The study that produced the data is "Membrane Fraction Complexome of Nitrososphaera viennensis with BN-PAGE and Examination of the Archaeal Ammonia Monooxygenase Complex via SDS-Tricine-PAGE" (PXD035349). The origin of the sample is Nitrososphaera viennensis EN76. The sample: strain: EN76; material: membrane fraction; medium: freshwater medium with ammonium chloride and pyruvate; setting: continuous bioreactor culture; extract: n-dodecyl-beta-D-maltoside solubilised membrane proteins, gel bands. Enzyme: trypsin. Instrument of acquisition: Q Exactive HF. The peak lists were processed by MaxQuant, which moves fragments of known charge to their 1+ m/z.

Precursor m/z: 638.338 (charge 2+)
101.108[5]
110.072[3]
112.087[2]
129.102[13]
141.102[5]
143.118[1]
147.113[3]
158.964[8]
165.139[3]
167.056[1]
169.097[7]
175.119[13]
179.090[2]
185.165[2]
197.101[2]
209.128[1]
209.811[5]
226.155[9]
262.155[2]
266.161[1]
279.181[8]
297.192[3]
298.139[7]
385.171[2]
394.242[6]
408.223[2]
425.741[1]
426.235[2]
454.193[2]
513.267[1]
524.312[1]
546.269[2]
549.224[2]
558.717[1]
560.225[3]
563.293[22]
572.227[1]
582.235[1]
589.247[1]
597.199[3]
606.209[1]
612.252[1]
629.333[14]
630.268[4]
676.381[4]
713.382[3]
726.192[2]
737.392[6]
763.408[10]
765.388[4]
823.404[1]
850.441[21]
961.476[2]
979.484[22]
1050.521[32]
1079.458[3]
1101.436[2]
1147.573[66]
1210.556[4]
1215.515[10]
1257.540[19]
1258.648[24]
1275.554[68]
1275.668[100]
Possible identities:
- KPAESSLPAGYR (0.99)
Chemical formula: C56H90N16O18
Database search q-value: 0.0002
Protein: Uncharacterized protein (NVIE_011680, A0A060HJI1)
Protein positions: 60-71
Neutral mass: 1274.661 Da
Annotation:
175.119: y1
563.293: y5
676.381: y6
763.408: y7
850.441: y8
979.484: y9
1050.521: y10
1147.573: y11
226.155: b2
297.192: b3
426.235: b4
513.267: b5
713.382: b7
546.269: y5-17
961.476: y9-18
209.128: b2-17
279.181: b3-18
408.223: b4-18
101.108: a1
629.333: prec-18(2+)
1275.668: prec
141.102: PA-28 internal
169.097: PA internal
298.139: PAE internal
385.171: PAES internal
112.087: immonium R-17